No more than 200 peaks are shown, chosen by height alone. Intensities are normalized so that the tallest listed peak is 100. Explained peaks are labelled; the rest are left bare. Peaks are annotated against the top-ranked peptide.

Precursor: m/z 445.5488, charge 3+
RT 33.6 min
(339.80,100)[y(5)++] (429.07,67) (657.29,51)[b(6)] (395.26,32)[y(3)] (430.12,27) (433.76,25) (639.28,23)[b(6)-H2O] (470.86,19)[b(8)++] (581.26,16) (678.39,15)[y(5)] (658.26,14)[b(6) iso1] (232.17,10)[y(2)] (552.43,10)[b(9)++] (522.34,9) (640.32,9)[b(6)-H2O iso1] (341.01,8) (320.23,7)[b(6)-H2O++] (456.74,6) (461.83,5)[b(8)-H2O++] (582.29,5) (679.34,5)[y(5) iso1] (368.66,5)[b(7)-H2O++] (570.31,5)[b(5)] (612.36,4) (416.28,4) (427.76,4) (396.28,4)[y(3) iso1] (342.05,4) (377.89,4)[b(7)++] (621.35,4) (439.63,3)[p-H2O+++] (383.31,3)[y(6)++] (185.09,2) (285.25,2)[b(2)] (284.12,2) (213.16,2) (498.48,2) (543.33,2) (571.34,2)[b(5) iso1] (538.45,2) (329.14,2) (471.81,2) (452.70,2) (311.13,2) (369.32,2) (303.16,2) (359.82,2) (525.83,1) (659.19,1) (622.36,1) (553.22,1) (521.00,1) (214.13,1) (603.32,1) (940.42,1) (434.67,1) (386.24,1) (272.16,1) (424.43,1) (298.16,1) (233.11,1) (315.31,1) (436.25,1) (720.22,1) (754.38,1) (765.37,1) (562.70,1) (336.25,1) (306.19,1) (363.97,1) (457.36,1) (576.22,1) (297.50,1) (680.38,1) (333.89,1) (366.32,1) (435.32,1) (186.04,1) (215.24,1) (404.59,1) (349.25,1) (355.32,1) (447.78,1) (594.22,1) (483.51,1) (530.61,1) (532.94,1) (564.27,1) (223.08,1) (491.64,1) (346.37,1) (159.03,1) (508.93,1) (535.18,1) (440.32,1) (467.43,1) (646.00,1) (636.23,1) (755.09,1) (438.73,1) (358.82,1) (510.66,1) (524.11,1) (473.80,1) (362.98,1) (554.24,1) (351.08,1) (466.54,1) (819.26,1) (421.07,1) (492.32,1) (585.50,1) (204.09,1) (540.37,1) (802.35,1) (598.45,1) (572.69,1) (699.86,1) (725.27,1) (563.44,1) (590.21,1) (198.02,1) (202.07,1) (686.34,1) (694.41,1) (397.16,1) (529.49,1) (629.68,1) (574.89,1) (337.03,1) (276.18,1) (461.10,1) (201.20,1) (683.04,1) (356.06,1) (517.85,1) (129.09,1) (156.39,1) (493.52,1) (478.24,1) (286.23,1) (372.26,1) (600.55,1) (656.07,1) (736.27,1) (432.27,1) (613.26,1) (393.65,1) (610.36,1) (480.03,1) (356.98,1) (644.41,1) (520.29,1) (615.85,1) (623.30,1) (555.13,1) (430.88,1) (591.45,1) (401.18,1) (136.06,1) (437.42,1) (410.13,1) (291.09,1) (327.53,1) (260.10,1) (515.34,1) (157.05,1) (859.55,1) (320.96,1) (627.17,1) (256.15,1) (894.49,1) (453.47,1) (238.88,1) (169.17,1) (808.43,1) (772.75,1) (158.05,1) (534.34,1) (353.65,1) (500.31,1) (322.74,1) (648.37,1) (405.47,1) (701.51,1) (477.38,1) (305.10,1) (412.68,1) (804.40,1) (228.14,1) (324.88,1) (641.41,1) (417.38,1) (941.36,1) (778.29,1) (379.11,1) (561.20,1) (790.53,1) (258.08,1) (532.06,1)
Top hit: FHTPSSPWYGR [very high, 99%]
Mods: none
Chemical formula: C63H83N17O16
Error: +3.1 ppm
Bonds covered: 6 of 10
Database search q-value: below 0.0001
Organism: Cutibacterium granulosum
Measured neutral mass: 1333.625 Da
Order not fixed by the main ion series: F1-H2, T3-S5, G10-R11

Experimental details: The biological source of the sample is Cutibacterium granulosum DSM 20700. Cleavage enzyme: trypsin. Run on Orbitrap Fusion Lumos, fragmented with CID. Low-resolution MS/MS; allow 0.5 m/z on fragment masses.